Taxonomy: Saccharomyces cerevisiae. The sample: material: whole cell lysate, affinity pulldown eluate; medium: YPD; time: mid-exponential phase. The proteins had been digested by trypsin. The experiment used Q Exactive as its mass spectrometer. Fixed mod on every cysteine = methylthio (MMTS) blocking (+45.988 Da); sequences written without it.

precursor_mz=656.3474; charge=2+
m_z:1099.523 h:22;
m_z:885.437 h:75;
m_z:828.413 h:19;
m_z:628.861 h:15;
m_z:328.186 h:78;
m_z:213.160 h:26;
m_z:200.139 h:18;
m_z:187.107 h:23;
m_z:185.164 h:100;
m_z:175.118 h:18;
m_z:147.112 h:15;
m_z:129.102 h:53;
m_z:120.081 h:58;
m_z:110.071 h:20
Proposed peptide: LVDVGPDNNQLK 0.90
Modifications: none | Explained intensity: 72% | Bonds covered: 5 of 11 | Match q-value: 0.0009 | Protein: DNA repair protein REV1 (REV1, P12689) | Position in protein: 735-746 | Species: Saccharomyces cerevisiae | Residues the ladder does not order: L1-V2, P6-L11
Annotated peaks:
- 147.11: y1 +K
- 828.41: y7
- 885.44: y8 +G
- 1099.52: y10 +DV
- 213.16: b2 +LV
- 328.19: b3 +D
- 129.10: y1-H2O
- 185.16: a2